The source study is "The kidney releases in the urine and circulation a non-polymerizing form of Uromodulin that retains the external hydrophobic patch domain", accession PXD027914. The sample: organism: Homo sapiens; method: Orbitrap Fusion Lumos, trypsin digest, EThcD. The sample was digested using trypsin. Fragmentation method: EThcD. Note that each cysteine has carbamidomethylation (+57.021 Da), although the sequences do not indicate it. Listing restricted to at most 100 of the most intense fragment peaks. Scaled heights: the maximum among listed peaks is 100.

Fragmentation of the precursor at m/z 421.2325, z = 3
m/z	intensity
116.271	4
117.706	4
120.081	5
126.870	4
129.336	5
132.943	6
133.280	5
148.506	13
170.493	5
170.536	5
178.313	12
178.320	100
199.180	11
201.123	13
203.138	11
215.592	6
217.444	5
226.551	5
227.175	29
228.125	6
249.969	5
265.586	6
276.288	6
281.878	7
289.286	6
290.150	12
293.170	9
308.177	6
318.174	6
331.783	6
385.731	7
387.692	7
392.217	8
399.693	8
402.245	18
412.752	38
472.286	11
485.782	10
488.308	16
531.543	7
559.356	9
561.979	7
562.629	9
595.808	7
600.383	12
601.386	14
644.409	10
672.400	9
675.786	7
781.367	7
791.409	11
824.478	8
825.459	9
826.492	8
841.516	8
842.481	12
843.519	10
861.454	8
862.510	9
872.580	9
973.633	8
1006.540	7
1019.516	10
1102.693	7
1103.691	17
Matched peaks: y4+ at 488.308; y5++ +M[+15.9949] at 318.174; z4+ at 472.286; z7+ +ELM[+15.9949] at 861.454; b6++ at 387.692; c3+ +RVE at 402.245; c6+ +ELM[+15.9949] at 791.409; c8+ +VE at 1019.516; b2-NH3++ at 120.081
Peptide: RVEELM[+15.9949]VELK (favoured, 80%)
Observed mass: 1260.676 Da